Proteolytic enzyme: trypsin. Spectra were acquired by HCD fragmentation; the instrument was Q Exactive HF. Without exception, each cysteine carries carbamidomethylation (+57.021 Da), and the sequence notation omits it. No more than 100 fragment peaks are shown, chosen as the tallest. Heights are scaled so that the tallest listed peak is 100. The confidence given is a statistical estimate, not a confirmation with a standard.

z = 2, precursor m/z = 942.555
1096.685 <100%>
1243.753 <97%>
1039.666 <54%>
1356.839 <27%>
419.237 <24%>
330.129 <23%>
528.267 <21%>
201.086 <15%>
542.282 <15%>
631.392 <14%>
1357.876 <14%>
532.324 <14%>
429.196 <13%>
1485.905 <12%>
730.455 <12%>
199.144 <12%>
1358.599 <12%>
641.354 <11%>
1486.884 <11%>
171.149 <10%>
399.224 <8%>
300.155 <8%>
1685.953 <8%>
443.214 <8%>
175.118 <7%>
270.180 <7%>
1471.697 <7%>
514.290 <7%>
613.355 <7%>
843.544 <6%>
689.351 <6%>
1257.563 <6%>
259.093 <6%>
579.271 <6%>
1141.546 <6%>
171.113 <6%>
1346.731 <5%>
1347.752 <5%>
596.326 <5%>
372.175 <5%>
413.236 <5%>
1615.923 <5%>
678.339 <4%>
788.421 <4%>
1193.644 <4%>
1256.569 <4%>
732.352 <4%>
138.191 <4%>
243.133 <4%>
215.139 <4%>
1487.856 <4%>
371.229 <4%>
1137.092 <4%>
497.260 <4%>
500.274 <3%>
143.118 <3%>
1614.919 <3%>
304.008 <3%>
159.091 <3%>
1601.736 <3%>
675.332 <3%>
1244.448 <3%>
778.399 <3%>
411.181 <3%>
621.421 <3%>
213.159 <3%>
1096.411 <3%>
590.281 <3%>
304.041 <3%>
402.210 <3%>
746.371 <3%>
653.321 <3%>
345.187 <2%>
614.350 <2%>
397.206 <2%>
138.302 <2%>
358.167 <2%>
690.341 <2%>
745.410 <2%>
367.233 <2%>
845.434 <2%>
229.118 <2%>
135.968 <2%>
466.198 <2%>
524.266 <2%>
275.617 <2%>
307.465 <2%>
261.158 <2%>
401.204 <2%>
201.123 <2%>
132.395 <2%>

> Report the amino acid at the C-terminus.
R (arginine).

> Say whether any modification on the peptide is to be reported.
None.

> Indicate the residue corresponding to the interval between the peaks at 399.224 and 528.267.
Gap of 129.043 observed, consistent with residue mass 129.043 for glutamate (E).

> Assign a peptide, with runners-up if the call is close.
VVAEEIFGPVLVVLPFR
Match probability: 0.99

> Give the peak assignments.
{"y10": 1096.685, "y11": 1243.753, "y9": 1039.666, "y12": 1356.839, "y3": 419.237, "internal AEE": 330.129, "b5": 528.267, "internal AE": 201.086, "y5": 631.392, "y4": 532.324, "internal VAEE": 429.196, "y6": 730.455, "b2": 199.144, "b6": 641.354, "a2": 171.149, "b4": 399.224, "internal VAE": 300.155, "y15": 1685.953, "internal AEEI": 443.214, "y1": 175.118, "b3": 270.180, "a6": 613.355, "y7": 843.544, "internal EE": 259.093, "internal VA": 171.113, "internal EEI": 372.175, "y14 M+1": 1615.923, "b7": 788.421, "internal EI": 243.133, "internal EI-CO": 215.139, "a4": 371.229, "a5": 500.274, "internal VA-CO": 143.118, "y14": 1614.919, "internal VL": 213.159, "y3-NH3": 402.210, "internal GPVL": 367.233, "b8": 845.434, "internal IF": 261.158}

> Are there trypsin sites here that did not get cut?
It has none.